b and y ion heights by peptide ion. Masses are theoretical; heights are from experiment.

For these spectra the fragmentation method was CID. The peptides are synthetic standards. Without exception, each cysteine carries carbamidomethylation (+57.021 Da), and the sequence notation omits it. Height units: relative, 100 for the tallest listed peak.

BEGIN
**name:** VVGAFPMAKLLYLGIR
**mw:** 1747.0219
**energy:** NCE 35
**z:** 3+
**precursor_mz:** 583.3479
mass;INTENSITY;assignment
199.14;3;b2
345.22;2;y3
458.31;1;y4
474.27;2;b5
507.79;1;b10^2
564.34;3;b11^2
621.37;3;y5
637.89;8;y11^2
645.87;2;b12^2
702.36;3;b7
711.42;8;y12^2
746.94;2;y13^2
775.45;100;y14^2
824.98;4;y15^2
END

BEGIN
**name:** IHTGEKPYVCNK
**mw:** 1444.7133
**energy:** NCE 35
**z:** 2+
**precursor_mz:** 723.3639
mass;INTENSITY;assignment
251.15;59;b2
261.16;7;y2
352.20;17;b3
409.22;2;b4
421.19;23;y3
454.74;1;y7^2
513.27;1;b9^2
520.25;22;y4
538.26;24;b5
547.77;2;y9^2
593.29;5;b10^2
598.29;56;y10^2
650.31;30;b11^2
666.36;71;b6
683.32;7;y5
763.41;6;b7
780.37;76;y6
908.47;30;y7
926.47;8;b8
1025.54;35;b9
1037.51;5;y8
1094.53;50;y9
1185.57;12;b10
1195.58;100;y10
1299.61;4;b11
END

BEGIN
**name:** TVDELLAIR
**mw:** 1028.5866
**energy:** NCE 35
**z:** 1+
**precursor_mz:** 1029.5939
mass;INTENSITY;assignment
472.32;2;y4
558.28;1;b5
585.41;25;y5
671.36;2;b6
714.45;100;y6
742.40;4;b7
829.48;7;y7
928.55;1;y8
END

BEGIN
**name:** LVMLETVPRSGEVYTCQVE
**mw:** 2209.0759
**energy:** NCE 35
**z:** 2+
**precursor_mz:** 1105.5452
mass;INTENSITY;assignment
344.20;2;b3
375.19;2;y3
457.28;4;b4
535.22;5;y4
586.33;3;b5
636.27;9;y5
656.85;3;b12^2
687.37;7;b6
786.44;13;b7
787.92;6;b14^2
799.33;19;y6
838.44;2;b15^2
877.41;3;y15^2
898.40;7;y7
918.46;2;b16^2
933.95;3;y16^2
982.48;15;b17^2
999.47;7;y17^2
1027.44;3;y8
1032.02;62;b18^2
1039.60;9;b9
1084.46;5;y9
1126.63;6;b10
1171.49;4;y10
1183.65;4;b11
1312.69;13;b12
1327.59;3;y11
1411.76;48;b13
1424.65;100;y12
1523.72;11;y13
1574.82;20;b14
1624.76;7;y14
1675.87;8;b15
1753.81;3;y15
1835.90;3;b16
END

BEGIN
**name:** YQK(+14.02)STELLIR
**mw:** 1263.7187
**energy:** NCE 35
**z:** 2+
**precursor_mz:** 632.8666
mass;INTENSITY;assignment
288.20;4;y2
292.13;10;b2
401.29;5;y3
416.25;1;y7^2
432.73;2;b7^2
434.24;2;b3
487.31;74;y8^2
489.27;2;b8^2
514.37;35;y4
521.27;7;b4
545.81;2;b9^2
551.33;20;y9^2
622.32;2;b5
643.41;6;y5
744.46;24;y6
751.36;19;b6
831.49;100;y7
864.45;7;b7
973.60;67;y8
977.53;17;b8
1090.61;15;b9
END

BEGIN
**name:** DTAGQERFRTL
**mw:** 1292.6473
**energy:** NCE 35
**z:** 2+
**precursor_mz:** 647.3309
mass;INTENSITY;assignment
233.15;5;y2
288.12;3;b3
345.14;1;b4
346.71;5;y5^2
379.68;4;b7^2
389.25;5;y3
411.24;2;y6^2
473.20;6;b5
475.26;4;y7^2
503.78;3;y8^2
531.26;16;b9^2
536.32;5;y4
539.29;6;y9^2
581.78;26;b10^2
589.82;100;y10^2
602.24;3;b6
692.42;3;y5
758.34;3;b7
821.46;1;y6
905.41;1;b8
1006.54;1;y8
1061.51;2;b9
END

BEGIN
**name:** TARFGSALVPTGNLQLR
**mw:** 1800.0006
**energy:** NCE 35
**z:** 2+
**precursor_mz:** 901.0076
mass;INTENSITY;assignment
329.19;25;b3
416.26;12;y3
500.78;12;b10^2
529.35;19;y4
620.32;12;b6
643.39;12;y5
663.38;12;y13^2
691.35;19;b7
700.41;25;y6
801.46;12;y7
804.44;100;b8
814.97;25;y15^2
850.48;19;y16^2
903.50;31;b9
997.58;81;y9
1101.61;12;b11
1110.66;62;y10
1158.63;6;b12
1181.70;44;y11
1268.73;19;y12
1272.67;19;b13
1325.75;56;y13
1385.75;19;b14
1472.82;81;y14
1513.81;25;b15
1626.90;50;b16
END

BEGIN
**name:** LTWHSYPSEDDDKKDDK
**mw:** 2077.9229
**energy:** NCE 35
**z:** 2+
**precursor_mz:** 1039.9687
mass;INTENSITY;assignment
377.17;6;y3
505.26;12;y4
538.28;10;b4
597.76;3;y10^2
608.77;2;b10^2
625.31;15;b5
633.36;31;y5
748.38;18;y6
771.33;16;y13^2
788.37;33;b6
839.86;4;y14^2
851.89;6;b14^2
863.41;21;y7
909.40;31;b15^2
932.90;7;y15^2
966.92;100;b16^2
972.46;1;b8
978.44;9;y8
983.43;4;y16^2
1101.50;6;b9
1107.48;3;y9
1194.51;3;y10
1216.53;17;b10
1291.56;66;y11
1331.55;18;b11
1446.58;26;b12
1454.63;13;y12
1541.66;21;y13
1574.68;10;b13
1678.72;2;y14
1702.77;5;b14
1817.80;8;b15
END

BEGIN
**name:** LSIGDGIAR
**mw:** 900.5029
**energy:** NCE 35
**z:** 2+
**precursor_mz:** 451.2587
mass;INTENSITY;assignment
175.12;36;y1
201.12;23;b2
246.16;1;y2
294.66;3;y6^2
314.21;13;b3
351.20;74;y7^2
359.24;2;y3
371.23;24;b4
394.72;5;y8^2
416.26;22;y4
486.26;3;b5
531.29;65;y5
588.31;100;y6
701.39;27;y7
727.40;3;b8
END

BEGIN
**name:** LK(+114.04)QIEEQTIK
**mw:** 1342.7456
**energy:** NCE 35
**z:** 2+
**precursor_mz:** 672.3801
mass;INTENSITY;assignment
260.20;2;y2
356.23;22;b2
361.24;7;y3
484.29;29;b3
489.30;10;y4
494.77;2;y8^2
542.79;2;b8^2
597.37;16;b4
599.33;1;b9^2
615.84;43;y9^2
618.35;24;y5
726.41;10;b5
747.39;39;y6
855.46;7;b6
860.47;47;y7
983.52;7;b7
988.53;100;y8
1084.56;6;b8
1197.65;13;b9
END